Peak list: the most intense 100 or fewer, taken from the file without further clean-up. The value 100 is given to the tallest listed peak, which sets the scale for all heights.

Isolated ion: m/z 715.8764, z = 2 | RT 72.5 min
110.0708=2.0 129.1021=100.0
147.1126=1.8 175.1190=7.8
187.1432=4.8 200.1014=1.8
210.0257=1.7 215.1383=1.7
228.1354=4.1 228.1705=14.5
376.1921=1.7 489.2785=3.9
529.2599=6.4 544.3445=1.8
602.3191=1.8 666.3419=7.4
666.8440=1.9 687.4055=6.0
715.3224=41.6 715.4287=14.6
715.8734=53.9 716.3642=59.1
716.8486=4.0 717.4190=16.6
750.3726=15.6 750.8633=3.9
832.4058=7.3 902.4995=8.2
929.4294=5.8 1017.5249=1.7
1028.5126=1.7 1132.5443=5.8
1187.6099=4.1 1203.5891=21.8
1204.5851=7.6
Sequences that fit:
#1 VKADN(deam)SGVDLANVK, 99%
Modified residues: deamidation on N5; Formula: C60H103N17O23; Monoisotopic mass: 1429.7413 Da; Precursor mass error: -2.1 ppm; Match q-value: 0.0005; Protein match: Electron transfer flavoprotein subunit beta (etfB, Q88F96); Location: 19-32; Neutral mass: 1429.738 Da; Order not shown by the fragments: S6-D9, L10-V13
Marked peaks:
- 129.10: y1-H2O
- 147.11: y1
- 228.17: b2
- 529.26: b5
- 544.34: y5
- 666.34: y13²⁺
- 666.84: y13²⁺ 13C
- 715.87: precursor²⁺
- 902.50: y9
- 1017.52: y10
- 1132.54: y11
- 1203.59: y12
- 1204.59: y12 13C

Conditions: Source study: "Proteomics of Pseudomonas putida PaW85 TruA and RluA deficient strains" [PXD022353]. Source species: Pseudomonas putida KT2440. Recorded for this sample: strain: PaW85 (KT2440 isogenic); material: whole cells; genotype: rluA deletion; medium: M9 glucose + casamino acids; time: mid-log phase. Peptides were produced with trypsin as the protease. Instrument | LTQ Orbitrap XL.